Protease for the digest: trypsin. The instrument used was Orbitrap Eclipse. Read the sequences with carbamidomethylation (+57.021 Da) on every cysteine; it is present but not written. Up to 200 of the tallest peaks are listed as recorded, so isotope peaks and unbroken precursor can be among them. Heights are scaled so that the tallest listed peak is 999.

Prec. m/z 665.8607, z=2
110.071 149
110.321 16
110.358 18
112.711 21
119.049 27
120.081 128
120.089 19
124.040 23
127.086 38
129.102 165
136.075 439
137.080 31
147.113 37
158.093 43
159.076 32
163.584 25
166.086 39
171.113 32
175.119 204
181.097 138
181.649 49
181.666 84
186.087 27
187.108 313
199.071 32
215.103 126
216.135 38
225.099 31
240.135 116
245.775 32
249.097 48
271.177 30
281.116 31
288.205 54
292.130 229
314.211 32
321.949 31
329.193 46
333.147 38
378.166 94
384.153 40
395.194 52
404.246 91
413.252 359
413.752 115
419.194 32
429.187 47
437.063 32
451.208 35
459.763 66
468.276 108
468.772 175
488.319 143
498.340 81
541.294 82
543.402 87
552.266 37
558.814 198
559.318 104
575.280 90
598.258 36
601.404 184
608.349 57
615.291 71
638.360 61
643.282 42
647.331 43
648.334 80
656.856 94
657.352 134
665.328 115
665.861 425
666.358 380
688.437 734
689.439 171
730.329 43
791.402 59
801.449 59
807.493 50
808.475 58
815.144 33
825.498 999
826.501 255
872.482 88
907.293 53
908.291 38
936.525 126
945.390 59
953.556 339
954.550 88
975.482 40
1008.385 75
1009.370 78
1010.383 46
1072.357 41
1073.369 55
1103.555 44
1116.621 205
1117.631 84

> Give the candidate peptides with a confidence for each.
DVYQHSLTVLR - 99%

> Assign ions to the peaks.
H immonium = 110.071, Y immonium = 136.075, Y immonium isotope = 137.080, y1-NH3 = 158.093, y1 = 175.119, a2 = 187.108, b2 = 215.103, internal HS = 225.099, y2-NH3 = 271.177, y2 = 288.205, internal YQ = 292.130, b3 = 378.166, y7-H2O++ = 404.246, y7++ = 413.252, y7++ isotope = 413.752, internal YQH = 429.187, y8-H2O++ = 468.276, y8-NH3++ = 468.772, y4 = 488.319, y9++ = 558.814, y9++ isotope = 559.318, y5 = 601.404, y10++ = 608.349, a5 = 615.291, b5 = 643.282, precursor-H2O++ = 656.856, precursor-NH3++ = 657.352, precursor++ = 665.861, precursor++ isotope = 666.358, y6 = 688.437, y6 isotope = 689.439, y7-H2O = 807.493, y7-NH3 = 808.475, y7 = 825.498, y7 isotope = 826.501, y8-NH3 = 936.525, y8 = 953.556, y9 = 1116.621, y9 isotope = 1117.631

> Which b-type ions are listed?
b2, b3 and b5.